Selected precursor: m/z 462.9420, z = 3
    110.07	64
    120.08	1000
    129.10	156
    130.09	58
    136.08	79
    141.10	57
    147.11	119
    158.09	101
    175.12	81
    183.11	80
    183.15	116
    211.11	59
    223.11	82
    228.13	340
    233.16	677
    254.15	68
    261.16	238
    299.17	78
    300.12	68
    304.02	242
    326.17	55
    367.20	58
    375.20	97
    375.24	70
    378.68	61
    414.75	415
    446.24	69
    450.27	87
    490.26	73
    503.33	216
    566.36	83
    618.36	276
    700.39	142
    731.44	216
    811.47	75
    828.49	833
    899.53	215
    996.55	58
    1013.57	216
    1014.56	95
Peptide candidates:
#1 IFLNAPLDSIRK 0.99
Modifications: none
Elemental formula: C64H107N17O17
Mass error: +0.8 ppm
Matched intensity: 75%
Bond coverage: 8 of 11
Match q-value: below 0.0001
Protein match: Molybdopterin molybdenumtransferase (moeA_1, A0AAI8QH33)
Precursor neutral mass: 1385.804 Da
Order not fixed by the main ion series: I1-F2, S9-R11
Peaks accounted for: imm. F = 120.08 | y7 = 828.49 | a2 = 233.16 | y7++ = 414.75 | internal LN = 228.13 | y5 = 618.36 | b2 = 261.16 | y4 = 503.33 | y6 = 731.44 | y9 = 1013.57 | y8 = 899.53 | y1-H2O = 129.10 | y1 = 147.11 | y8++ = 450.27 | internal LNA = 299.17 | y7-NH3 = 811.47 | internal FLNA = 446.24 | y1-NH3 = 130.09 | y9-NH3 = 996.55 | internal PLD = 326.17

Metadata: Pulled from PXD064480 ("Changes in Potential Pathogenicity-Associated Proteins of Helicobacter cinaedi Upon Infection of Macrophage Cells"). The sample was taken from Helicobacter cinaedi CCUG 18818 = ATCC BAA-847. Sample details: strain: ATCC BAA-847. The peptides result from digestion with trypsin. Measured on Q Exactive HF.